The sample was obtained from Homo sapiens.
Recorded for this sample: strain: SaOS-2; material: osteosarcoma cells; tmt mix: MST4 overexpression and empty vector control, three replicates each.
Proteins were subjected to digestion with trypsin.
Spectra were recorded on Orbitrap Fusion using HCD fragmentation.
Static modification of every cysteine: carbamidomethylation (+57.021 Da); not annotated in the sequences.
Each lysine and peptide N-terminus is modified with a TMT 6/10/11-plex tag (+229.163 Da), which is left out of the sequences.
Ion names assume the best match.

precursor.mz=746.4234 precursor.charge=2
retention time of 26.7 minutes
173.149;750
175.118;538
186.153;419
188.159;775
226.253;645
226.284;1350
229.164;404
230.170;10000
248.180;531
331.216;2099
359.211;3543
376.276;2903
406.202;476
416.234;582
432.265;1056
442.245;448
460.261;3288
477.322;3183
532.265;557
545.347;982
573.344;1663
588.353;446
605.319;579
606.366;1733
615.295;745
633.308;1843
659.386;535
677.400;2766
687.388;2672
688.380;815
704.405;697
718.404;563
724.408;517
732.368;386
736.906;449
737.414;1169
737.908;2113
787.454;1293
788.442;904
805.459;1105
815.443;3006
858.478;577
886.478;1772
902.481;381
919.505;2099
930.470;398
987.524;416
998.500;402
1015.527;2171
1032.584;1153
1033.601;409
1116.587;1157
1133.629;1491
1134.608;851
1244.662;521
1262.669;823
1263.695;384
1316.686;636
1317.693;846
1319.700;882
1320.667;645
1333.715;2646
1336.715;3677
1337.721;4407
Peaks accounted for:
mz,ion
376.276,y1 +K
477.322,y2 +T
606.366,y3 +E
677.400,y4 +A
805.459,y5 +Q
919.505,y6 +N
1032.584,y7 +L
1133.629,y8 +T
359.211,b1 +E
460.261,b2 +T
573.344,b3 +L
687.388,b4 +N
815.443,b5 +Q
886.478,b6 +A
1015.527,b7 +E
1116.587,b8 +T
588.353,y3-H2O
659.386,y4-H2O
787.454,y5-H2O
788.442,y5-NH3
902.481,y6-NH3
442.245,b2-H2O
998.500,b7-NH3
331.216,a1
432.265,a2
545.347,a3
987.524,a7
737.414,precursor-H2O 2+
737.908,precursor-NH3 2+
230.170,cleaved tag
Top candidate: ETLNQAETK (99%)
Mods: only the fixed ones
Theoretical neutral mass: 1490.8346 Da
Precursor mass error: -1.6 ppm
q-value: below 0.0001
Residues the ladder does not order: none